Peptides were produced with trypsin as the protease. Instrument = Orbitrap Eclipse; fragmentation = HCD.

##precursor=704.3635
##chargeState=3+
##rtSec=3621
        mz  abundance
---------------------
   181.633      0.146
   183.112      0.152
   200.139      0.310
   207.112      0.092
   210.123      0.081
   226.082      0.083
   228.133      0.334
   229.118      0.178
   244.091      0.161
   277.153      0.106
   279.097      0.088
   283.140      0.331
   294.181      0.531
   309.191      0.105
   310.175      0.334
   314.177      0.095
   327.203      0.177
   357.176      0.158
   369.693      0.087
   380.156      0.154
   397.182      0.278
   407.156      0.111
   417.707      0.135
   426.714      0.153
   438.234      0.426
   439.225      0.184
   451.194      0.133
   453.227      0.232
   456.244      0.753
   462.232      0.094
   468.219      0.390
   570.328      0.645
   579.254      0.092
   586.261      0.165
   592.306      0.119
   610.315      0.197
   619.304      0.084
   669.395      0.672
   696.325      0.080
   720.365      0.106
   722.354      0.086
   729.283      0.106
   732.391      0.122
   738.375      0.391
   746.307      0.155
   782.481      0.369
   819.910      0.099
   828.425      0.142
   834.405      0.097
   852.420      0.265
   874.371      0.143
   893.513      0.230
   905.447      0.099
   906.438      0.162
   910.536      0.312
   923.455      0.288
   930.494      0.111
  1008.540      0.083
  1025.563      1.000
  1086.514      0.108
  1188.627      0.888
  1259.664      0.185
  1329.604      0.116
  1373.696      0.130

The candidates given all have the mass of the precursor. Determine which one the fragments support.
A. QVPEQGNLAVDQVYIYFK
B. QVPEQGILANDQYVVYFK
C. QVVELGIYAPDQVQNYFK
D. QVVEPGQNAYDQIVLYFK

D, namely QVVEPGQNAYDQIVLYFK. Compare the matched b and y ions: 3 for A, 2 for B, 5 for C and 19 for D.

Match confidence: almost certain
Peak assignments: 200.14 [a2] | 210.12 [b2-H2O] | 228.13 [b2] | 229.12 [int(VE)] | 244.09 [int(DQ)] | 277.15 [y2-NH3] | 279.10 [int(YD)] | 283.14 [int(PGQ)] | 294.18 [y2] | 309.19 [b3-H2O] | 310.18 [b3-NH3] | 327.20 [b3] | 357.18 [int(DQI)] | 397.18 [int(PGQN)] | 407.16 [int(YDQ)] | 438.23 [b4-H2O] | 456.24 [b4] | 468.22 [int(PGQNA)] | 570.33 [y4] | 592.31 [b6-H2O] | 610.32 [b6] | 669.40 [y5] | 720.37 [b7-H2O] | 738.38 [b7] | 782.48 [y6] | 819.91 [y14-NH3 2+] | 828.43 [y14 2+] | 834.41 [b8-H2O] | 852.42 [b8] | 893.51 [y7-NH3] | 905.45 [b9-H2O] | 906.44 [b9-NH3] | 910.54 [y7] | 923.46 [b9] | 1008.54 [y8-NH3] | 1025.56 [y8] | 1086.51 [b10] | 1188.63 [y9] | 1259.66 [y10] | 1329.60 [b12] | 1373.70 [y11]